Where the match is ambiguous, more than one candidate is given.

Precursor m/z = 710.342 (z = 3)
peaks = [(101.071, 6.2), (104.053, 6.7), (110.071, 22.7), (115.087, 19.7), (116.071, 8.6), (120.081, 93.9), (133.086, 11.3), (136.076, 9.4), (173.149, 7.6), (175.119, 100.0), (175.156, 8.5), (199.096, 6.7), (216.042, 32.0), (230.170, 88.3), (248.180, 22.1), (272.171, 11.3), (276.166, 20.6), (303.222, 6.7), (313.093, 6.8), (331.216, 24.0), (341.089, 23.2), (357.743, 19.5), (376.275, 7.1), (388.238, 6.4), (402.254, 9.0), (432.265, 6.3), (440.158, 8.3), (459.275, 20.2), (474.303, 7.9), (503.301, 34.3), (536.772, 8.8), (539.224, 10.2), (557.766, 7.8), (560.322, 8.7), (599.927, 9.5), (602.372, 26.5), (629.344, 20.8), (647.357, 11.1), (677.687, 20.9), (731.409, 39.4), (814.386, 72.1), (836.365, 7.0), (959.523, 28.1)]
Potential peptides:
#1 [TMT6plex]-TTAVEIDY[Phospho]DS[Phospho]LK[TMT6plex]R - probable
Modifications: a TMT 6/10/11-plex tag on the N-terminus, phosphorylation on Y8, phosphorylation on S10 and a TMT 6/10/11-plex tag on K12 | Calculated mass: 2128.0260 Da | Matched intensity: 48% | Cleavages seen: 7 of 12 | Protein match: FYN-binding protein 1 (Fyb1, O35601) | Precursor neutral mass: 2128.004 Da | Residues the ladder does not order: I6-D7, Y8-K12
Fragment assignments: 175.119 = y1, 331.216 = b1, 432.265 = b2, 503.301 = b3, 602.372 = b4, 731.409 = b5, 959.523 = b7, 357.743 = y4-H3PO4²⁺, 536.772 = y6-H3PO4²⁺, 303.222 = a1, 677.687 = precursor-H3PO4³⁺, 136.076 = imm Y, 216.042 = imm Y(ph), 230.170 = tag ion

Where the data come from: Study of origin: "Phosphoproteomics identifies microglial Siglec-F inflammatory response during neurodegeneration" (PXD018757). The sample derives from Mus musculus. Peptides were generated by digestion with trypsin. For these spectra the fragmentation method was HCD.